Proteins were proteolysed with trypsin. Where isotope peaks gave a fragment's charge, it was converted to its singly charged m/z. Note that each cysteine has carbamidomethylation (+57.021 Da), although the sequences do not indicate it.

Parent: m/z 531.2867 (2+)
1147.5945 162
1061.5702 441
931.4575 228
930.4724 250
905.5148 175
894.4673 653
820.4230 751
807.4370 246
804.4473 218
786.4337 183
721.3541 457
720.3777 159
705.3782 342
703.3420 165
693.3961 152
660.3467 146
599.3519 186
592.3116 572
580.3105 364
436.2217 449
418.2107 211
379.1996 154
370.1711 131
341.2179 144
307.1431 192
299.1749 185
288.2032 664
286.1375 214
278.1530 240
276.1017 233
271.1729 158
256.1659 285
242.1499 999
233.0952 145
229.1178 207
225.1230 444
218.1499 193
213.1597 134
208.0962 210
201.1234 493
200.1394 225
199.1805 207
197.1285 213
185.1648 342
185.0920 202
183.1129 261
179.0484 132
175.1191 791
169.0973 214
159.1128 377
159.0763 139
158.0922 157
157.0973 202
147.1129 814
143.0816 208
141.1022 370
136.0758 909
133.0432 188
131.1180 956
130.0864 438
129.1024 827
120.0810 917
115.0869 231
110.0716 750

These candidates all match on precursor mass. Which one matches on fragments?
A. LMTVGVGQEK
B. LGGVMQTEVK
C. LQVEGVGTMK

Option C.

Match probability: 99%
Ion assignments: 147.11 y1, 278.15 y2, 379.20 y3, 436.22 y4, 592.31 y6, 721.35 y7, 820.42 y8, 242.15 b2, 341.22 b3, 129.10 y1-18, 130.09 y1-17, 418.21 y4-18, 703.34 y7-18, 930.47 y9-18, 931.46 y9-17, 225.12 b2-17, 1061.57 parent, 286.14 int(VEG)